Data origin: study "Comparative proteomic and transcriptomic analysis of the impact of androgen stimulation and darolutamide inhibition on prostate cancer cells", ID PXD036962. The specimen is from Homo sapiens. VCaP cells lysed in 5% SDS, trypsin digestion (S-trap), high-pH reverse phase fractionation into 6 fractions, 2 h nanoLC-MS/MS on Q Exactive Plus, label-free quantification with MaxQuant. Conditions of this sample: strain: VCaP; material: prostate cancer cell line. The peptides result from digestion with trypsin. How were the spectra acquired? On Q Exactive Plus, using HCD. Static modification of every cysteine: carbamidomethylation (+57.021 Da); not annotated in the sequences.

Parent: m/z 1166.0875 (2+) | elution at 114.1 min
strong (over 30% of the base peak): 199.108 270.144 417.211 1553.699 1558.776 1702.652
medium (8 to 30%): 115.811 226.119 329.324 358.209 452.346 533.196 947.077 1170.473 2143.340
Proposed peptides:
1) (fo)-GLAFIQDPDGYWIEILNPNK 40%
Neutral mass: 2330.160 Da
Peak annotations:
b3 270.144
b4 417.211
b2 199.108
y13 1558.776
y3 358.209